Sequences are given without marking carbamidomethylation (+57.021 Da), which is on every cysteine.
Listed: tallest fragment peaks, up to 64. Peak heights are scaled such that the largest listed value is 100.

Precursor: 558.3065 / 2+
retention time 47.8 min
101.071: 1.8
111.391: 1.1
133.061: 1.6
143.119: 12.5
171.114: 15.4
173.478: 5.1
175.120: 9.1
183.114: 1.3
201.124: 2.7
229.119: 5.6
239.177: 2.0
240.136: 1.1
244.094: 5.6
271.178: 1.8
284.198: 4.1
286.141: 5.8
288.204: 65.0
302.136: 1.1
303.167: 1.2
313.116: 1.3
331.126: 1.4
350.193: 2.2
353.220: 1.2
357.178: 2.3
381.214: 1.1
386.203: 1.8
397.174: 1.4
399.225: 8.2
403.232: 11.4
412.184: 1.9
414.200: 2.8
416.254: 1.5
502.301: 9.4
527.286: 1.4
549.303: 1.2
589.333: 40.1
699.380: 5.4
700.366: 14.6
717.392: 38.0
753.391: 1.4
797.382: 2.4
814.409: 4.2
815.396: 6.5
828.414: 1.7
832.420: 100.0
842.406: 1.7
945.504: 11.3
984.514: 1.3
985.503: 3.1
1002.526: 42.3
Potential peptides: {"LGIDQSVDLR": 0.99}
Modifications: none; Chemical formula: C47H82N14O17; Mass error: +0.2 ppm; Share of listed intensity explained: 95%; Protein's organism: Nitratidesulfovibrio vulgaris; Neutral mass: 1114.598 Da; Order taken from the database: none
Ions assigned:
ion	m/z
y7	832.420
y2	288.204
y9	1002.526
y5	589.333
y6	717.392
b2	171.114
y6-NH3	700.366
a2	143.119
y3	403.232
y8	945.504
y4	502.301
y1	175.120
b4	399.225
y7-NH3	815.396
internal-GID	286.141
internal-DQ	244.094
internal-ID	229.119
y6-H2O	699.380
y7-H2O	814.409
b3	284.198
y9-NH3	985.503
internal-GIDQ	414.200
internal-ID-CO	201.124
internal-IDQ	357.178
y6-H2O++	350.193
imm. Q	101.071
y2-NH3	271.178
y3-NH3	386.203
b8	828.414
internal-DQS	331.126
b5	527.286
y9-H2O	984.514
internal-DQS-H2O	313.116
prec-H2O++	549.303
b4-H2O	381.214
internal-SVD	302.136

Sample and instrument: The material is from Nitratidesulfovibrio vulgaris str. Hildenborough. Cell pellets freeze-thaw lysed, deoxycholate, DTT/IAA, in-solution trypsin digestion, BSA spike, C18 ziptip desalting; nanoLC C18 120-min gradient, Orbitrap Fusion positive mode, CID MS2 in ion trap, label-free. Conditions of this sample: strain: Hildenborough DSM 644; material: whole cell pellet; treatment: no sulfamethoxazole; dose: 0 µM; medium: hydrogen, acetate, sulfate; time: day 31, late stationary phase; extract: tryptic digest of crude extract. Proteolysis was carried out with trypsin. The mass spectrometer used was Orbitrap Fusion, with HCD as the fragmentation method.